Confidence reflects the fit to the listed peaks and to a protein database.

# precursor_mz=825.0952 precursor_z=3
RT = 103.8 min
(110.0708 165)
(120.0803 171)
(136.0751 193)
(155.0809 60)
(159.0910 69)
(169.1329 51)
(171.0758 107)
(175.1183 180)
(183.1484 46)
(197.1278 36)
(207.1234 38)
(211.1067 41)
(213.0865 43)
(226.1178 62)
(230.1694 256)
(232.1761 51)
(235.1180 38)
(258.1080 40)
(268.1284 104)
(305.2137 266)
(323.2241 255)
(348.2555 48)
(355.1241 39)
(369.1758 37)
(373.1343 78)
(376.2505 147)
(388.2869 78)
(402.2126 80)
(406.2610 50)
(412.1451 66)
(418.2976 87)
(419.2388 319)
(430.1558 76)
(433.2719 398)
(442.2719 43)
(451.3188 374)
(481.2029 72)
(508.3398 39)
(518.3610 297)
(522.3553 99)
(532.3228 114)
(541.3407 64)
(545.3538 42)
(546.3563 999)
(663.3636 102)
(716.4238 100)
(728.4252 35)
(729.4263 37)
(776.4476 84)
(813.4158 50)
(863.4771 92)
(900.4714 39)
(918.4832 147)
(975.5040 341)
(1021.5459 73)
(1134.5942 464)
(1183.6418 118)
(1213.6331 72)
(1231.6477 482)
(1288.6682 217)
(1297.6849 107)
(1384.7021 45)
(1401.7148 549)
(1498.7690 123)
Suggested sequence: [TMTpro]-AGLP[Oxidation]GSDGPP[Oxidation]GPP[Oxidation]GTSLMLPFR - 0.75; or other - 0.25
Interpreted peaks: b3+ 546.36; y13+ 1401.71; y11+ 1231.65; y10+ 1134.59; b2+ 433.27; b8+ 975.50; y3+ 419.24; a3+ 518.36; cleaved tag 305.21; y12+ 1288.67; y1+ 175.12; imm. F 120.08; b7+ 918.48; b1+ 376.25; y14+ 1498.77; y4+ 532.32; P[Oxidation]G internal 171.08; GPP[Oxidation] internal 268.13; y5+ 663.36; b5+ 716.42; y7+ 863.48; y6+ 776.45; y3-NH3+ 402.21; P[Oxidation]GSD internal 373.13; P[Oxidation]GSDG internal 430.16; y9+ 1021.55; y11-H2O+ 1213.63; GP internal 155.08; a1+ 348.26; PP[Oxidation] internal 211.11; P[Oxidation]GS internal 258.11; b7-H2O+ 900.47; PP[Oxidation]GT internal 369.18

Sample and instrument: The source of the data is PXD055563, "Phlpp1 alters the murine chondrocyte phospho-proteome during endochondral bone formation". The biological material was derived from Mus musculus. Conditions of this sample: material: chondrocytes; extract: total protein (unenriched); fraction: 09. Digestion was done with trypsin. Instrument = Orbitrap Fusion Lumos.